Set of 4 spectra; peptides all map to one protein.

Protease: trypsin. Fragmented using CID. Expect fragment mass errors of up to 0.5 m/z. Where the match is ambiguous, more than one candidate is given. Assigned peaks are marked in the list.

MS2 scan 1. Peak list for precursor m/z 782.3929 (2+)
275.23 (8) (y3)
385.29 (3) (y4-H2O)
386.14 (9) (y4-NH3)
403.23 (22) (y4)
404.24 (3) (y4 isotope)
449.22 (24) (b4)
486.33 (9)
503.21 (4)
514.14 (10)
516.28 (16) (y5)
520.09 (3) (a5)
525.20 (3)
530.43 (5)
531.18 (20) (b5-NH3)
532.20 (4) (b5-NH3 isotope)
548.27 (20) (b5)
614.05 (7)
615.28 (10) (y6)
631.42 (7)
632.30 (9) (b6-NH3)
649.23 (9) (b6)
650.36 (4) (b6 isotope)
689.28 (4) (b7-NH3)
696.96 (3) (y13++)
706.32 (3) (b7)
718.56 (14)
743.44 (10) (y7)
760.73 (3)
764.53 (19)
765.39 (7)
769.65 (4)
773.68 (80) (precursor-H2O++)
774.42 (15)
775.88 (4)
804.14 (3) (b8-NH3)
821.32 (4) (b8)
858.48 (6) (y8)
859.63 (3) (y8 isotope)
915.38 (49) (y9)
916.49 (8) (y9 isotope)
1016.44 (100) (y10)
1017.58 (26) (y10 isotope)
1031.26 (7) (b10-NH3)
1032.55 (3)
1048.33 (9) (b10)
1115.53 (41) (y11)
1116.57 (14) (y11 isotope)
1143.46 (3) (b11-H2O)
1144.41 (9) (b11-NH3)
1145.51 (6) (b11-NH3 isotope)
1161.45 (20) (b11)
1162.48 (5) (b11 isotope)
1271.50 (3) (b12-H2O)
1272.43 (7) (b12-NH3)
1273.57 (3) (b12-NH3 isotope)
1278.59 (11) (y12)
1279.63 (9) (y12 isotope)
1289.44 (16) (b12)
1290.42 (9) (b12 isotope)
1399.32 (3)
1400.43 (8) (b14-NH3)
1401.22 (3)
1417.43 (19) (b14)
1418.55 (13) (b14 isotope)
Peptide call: NGNYVTGDQVIQGAK, 99%

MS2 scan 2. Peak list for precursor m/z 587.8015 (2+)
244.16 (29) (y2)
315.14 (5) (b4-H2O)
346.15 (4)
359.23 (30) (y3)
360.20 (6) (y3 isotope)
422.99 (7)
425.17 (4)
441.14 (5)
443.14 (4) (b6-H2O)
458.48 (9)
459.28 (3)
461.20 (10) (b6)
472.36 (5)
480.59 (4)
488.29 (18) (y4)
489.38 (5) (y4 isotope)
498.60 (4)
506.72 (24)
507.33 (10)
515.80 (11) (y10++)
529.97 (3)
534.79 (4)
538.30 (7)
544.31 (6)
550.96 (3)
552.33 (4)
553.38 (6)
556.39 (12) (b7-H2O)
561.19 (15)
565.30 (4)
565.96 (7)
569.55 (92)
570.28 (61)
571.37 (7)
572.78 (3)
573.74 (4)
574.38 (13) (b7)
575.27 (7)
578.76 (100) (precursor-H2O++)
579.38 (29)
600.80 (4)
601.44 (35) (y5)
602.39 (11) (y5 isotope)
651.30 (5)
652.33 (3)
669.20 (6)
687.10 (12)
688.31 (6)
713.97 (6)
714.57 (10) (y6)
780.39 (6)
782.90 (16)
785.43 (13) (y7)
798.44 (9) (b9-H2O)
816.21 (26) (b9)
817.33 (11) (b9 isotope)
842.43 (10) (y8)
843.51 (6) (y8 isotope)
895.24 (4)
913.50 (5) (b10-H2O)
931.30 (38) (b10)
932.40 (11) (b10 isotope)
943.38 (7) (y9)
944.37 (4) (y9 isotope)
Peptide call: GSSTGALIEDPK, 99%

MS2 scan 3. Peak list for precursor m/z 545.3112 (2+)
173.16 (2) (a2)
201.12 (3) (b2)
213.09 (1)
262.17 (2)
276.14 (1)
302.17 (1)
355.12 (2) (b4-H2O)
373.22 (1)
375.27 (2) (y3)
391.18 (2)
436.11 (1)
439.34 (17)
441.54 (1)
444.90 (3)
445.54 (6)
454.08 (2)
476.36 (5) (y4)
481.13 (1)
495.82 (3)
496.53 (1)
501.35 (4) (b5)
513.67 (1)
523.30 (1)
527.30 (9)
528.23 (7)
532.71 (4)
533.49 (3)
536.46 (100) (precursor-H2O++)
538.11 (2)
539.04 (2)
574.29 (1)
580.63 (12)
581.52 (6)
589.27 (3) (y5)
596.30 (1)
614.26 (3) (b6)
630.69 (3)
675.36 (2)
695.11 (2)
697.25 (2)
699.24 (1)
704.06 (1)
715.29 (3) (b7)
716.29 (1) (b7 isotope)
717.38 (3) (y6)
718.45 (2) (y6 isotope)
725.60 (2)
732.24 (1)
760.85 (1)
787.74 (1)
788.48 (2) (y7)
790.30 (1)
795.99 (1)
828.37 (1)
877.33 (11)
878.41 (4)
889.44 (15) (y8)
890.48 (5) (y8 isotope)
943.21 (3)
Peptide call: SLTAQITVEK, 99%

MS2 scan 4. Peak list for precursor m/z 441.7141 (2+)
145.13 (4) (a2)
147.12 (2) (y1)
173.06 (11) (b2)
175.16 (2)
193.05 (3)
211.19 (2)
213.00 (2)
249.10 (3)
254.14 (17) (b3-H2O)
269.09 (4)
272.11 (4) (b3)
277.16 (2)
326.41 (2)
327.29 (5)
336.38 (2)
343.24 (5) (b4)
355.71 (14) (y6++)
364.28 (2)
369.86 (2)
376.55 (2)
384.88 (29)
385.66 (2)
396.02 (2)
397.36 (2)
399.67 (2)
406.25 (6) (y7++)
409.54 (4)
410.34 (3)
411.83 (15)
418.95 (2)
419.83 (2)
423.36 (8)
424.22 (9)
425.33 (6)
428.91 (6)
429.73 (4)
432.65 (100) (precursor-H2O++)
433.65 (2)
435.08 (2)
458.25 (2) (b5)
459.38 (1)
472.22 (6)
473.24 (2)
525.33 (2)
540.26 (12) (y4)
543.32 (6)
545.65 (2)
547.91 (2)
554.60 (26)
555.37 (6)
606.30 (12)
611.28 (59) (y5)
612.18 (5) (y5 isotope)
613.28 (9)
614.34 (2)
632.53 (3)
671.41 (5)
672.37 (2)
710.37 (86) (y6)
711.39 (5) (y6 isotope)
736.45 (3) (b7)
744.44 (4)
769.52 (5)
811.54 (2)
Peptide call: ATVADYDK, 99%

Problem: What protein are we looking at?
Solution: Ig-like domain (Group 2) (SAMN02745229_02748, A0A1M5ZVN4, Butyrivibrio fibrisolvens).

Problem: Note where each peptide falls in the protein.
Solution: SLTAQITVEK (732-741), ATVADYDK (926-933), NGNYVTGDQVIQGAK (964-978), GSSTGALIEDPK (1026-1037).

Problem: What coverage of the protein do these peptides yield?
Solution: They cover 45 of 1189 residues (4%).